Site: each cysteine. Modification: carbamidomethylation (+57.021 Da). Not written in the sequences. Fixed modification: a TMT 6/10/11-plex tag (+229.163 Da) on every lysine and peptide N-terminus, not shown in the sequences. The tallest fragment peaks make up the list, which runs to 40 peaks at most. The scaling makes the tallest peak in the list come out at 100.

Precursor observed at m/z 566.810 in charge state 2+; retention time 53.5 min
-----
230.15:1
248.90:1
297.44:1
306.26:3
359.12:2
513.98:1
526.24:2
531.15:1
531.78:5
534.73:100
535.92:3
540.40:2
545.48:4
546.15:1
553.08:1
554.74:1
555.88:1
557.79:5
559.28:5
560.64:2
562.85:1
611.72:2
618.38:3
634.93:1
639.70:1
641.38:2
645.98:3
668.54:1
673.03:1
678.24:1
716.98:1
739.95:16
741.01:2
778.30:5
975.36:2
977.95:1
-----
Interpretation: AGPAWM[Oxidation]VR
Match confidence: very likely
Modified residues: oxidation on M6
Molecular formula: C48[13C]4H82N13[15N]O12S
Monoisotopic mass: 1131.6062 Da
Intensity explained: 4%
Cleavages seen: 1 of 7
Source protein: Microtubule-associated protein 6 (Map6, Q7TSJ2)
Location: 377-384
Species: Mus musculus
Measured neutral mass: 1131.605 Da
Order not shown by the fragments: A1-A4, W5-R8
Interpreted peaks:
  526.24 b4
  557.79 p-18^2

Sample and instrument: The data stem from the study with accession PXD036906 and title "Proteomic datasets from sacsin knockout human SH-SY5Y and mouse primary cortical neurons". Sample species: Mus musculus. Enzyme: trypsin. The fragmentation method was CID. Fragments were measured at unit resolution, so match them within 0.5 m/z.